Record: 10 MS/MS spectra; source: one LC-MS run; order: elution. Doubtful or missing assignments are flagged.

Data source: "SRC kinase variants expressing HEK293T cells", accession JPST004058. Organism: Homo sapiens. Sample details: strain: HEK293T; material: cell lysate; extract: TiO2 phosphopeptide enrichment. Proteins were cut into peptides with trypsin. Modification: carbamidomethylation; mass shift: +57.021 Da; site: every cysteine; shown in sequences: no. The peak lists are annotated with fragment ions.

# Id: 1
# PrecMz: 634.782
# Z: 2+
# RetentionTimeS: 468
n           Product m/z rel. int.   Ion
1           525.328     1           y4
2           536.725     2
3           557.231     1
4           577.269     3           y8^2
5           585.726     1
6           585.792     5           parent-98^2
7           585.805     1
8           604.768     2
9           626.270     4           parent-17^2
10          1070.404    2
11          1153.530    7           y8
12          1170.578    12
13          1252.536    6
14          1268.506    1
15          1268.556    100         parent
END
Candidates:
1. DY(ph)DRNPPRR - very likely
PTMs: phosphorylation on Y2
Molecular formula: C49H78N19O19P
Calculated mass: 1267.5459 Da
Organism: Homo sapiens

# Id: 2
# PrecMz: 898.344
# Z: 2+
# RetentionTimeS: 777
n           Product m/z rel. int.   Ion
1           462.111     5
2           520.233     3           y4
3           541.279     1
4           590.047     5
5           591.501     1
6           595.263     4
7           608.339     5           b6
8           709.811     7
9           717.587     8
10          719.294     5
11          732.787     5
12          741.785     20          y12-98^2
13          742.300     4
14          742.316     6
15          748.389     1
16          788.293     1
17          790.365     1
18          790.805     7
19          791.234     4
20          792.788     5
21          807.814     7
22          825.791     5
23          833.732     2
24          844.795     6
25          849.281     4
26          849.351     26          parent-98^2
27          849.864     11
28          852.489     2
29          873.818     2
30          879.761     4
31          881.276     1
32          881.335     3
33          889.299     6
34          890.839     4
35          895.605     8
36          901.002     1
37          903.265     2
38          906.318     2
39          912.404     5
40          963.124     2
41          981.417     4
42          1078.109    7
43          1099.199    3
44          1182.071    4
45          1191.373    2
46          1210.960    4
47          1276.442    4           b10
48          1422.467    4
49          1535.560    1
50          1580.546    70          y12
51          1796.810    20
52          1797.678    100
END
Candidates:
1. SKPPPTY(ph)ES(ph)EEEDK - toss-up
2. SKPPPT(ph)Y(ph)ESEEEDK - long shot
These differ only in where the modification sits.

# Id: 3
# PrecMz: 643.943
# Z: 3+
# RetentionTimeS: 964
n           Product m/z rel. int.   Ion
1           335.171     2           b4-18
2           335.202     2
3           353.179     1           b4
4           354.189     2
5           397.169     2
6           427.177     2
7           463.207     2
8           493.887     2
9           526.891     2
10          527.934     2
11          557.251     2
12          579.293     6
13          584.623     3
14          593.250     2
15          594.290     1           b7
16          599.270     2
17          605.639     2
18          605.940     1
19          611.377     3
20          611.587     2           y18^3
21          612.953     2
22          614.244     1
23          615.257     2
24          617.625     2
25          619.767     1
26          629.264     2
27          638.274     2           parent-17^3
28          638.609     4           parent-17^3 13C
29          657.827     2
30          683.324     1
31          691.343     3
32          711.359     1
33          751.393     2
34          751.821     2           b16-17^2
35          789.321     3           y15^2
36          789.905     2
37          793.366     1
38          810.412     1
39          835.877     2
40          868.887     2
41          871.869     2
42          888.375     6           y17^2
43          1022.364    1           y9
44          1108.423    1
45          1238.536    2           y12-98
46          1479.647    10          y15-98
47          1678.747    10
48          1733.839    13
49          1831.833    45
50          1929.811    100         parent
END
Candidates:
1. PGPTPSGTNVGSSGRS(ph)PS(ph)K - long shot
2. PGPTPSGTNVGSS(ph)GRS(ph)PSK - long shot
3. PGPTPSGTNVGS(ph)SGRS(ph)PSK - long shot
These differ only in where the modification sits.

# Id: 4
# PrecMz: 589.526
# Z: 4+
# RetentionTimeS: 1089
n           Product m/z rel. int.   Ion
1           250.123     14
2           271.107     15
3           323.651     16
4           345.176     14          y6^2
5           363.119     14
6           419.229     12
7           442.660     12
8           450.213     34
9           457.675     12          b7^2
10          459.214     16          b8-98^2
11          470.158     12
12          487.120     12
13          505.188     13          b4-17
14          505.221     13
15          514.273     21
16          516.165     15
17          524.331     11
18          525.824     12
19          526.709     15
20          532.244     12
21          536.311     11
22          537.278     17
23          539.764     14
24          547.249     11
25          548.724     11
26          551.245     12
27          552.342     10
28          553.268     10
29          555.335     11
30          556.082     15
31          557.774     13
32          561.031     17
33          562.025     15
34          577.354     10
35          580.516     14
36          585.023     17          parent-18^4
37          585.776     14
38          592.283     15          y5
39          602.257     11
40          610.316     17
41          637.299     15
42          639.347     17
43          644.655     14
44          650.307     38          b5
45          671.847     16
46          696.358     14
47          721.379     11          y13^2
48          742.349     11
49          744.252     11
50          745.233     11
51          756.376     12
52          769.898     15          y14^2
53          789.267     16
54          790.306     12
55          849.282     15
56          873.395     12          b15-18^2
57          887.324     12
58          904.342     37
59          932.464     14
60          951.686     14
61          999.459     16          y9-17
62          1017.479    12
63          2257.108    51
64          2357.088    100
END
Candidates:
1. TRS(ph)PKS(ph)PTPVKPTEPCTPSK - toss-up
2. T(ph)RSPKS(ph)PTPVKPTEPCTPSK - long shot
3. T(ph)RS(ph)PKSPTPVKPTEPCTPSK - long shot
These differ only in where the modification sits.
Organism: Homo sapiens

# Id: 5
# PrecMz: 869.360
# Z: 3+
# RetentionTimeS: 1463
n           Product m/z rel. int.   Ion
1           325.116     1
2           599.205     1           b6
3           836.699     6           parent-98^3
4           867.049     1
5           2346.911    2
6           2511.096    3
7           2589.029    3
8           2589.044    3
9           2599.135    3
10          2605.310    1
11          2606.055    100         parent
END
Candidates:
1. (pyro)-QNGSNDSDRY(ph)SDNEEDSKIELK - long shot
2. (pyro)-QNGSNDSDRYSDNEEDS(ph)KIELK - long shot
3. (pyro)-QNGSNDS(ph)DRYSDNEEDSKIELK - long shot
4. (pyro)-QNGSNDSDRYS(ph)DNEEDSKIELK - long shot
These differ only in where the modification sits.

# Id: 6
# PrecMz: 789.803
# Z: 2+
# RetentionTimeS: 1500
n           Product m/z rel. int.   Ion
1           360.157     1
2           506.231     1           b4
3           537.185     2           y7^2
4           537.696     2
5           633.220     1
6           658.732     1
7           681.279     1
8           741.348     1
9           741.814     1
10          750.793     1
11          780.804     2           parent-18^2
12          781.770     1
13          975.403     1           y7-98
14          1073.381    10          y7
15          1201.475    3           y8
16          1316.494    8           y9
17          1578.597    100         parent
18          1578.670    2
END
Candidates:
1. FDDKPDY(ph)S(ph)YLR - toss-up
2. FDDKPDYS(ph)Y(ph)LR - long shot
3. FDDKPDY(ph)SY(ph)LR - long shot
These differ only in where the modification sits.

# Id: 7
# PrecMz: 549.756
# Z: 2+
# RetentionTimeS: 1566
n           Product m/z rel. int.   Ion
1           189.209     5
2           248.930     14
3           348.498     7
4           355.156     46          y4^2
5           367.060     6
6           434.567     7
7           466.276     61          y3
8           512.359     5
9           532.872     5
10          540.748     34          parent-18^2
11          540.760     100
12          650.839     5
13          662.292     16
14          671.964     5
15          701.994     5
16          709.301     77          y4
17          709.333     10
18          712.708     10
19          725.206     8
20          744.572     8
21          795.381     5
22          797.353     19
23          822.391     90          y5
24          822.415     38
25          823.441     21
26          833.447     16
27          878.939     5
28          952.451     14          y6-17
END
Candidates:
1. EFLY(ph)YRK - likely
2. EFLYY(ph)RK - long shot
These differ only in where the modification sits.
Organism: Homo sapiens

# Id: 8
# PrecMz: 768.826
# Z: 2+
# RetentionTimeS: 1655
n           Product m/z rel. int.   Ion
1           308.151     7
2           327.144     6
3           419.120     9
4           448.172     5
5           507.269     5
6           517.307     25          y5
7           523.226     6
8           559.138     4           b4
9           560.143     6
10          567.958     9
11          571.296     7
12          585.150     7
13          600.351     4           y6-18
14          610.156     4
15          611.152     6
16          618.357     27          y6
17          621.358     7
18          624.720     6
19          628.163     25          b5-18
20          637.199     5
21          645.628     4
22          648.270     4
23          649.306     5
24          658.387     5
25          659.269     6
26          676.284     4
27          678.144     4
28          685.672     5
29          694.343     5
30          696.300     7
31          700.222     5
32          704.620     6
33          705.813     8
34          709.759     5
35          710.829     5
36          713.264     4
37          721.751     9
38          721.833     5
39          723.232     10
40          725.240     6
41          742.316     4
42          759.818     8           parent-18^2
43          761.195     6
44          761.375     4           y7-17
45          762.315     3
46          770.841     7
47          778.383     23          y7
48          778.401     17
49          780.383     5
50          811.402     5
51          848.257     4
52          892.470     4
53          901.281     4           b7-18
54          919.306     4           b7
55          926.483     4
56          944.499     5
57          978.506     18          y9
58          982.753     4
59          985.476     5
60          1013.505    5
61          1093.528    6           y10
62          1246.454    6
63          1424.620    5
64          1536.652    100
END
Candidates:
1. EAY(ph)DSLCTSGVVR - very likely
PTMs: phosphorylation on Y3
Molecular formula: C60H98N17O26PS
Calculated mass: 1535.6327 Da
Organism: Homo sapiens

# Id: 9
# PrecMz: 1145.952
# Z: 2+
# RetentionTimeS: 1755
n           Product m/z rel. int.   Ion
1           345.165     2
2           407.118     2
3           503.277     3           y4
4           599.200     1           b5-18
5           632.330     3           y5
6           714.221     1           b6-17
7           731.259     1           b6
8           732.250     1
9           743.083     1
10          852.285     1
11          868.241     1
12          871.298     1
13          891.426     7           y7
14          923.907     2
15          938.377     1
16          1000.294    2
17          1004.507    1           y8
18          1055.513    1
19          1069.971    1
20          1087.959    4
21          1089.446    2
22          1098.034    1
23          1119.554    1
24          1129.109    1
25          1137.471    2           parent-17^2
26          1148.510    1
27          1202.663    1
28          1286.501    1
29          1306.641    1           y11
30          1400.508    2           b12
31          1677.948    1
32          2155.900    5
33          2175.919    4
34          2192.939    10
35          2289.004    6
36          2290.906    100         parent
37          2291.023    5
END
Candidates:
1. ENEDENSS(ph)STNLCVEDLQK - toss-up
2. ENEDENS(ph)SSTNLCVEDLQK - toss-up
These differ only in where the modification sits.
Organism: Homo sapiens

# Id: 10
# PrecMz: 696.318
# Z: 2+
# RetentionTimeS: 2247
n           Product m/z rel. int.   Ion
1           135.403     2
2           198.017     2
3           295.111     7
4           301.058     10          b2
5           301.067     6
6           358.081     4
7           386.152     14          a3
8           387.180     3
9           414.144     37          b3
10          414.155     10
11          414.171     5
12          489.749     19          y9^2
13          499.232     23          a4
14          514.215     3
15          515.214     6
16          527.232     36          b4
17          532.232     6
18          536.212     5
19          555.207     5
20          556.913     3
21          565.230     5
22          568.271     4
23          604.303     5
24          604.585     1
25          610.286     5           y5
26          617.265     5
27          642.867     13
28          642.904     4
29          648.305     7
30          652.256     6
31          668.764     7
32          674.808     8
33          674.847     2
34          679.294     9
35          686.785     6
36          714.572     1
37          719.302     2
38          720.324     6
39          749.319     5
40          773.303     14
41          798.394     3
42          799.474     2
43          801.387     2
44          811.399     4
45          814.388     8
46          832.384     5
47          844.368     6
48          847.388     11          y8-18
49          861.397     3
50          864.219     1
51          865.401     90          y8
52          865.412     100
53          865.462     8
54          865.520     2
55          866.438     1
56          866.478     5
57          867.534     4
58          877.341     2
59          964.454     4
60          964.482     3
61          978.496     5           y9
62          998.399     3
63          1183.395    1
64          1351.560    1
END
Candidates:
1. Y(ph)GLIPGTSNDFK - very likely
PTMs: phosphorylation on Y1
Molecular formula: C60H91N14O22P
Calculated mass: 1390.6170 Da
Organism: Homo sapiens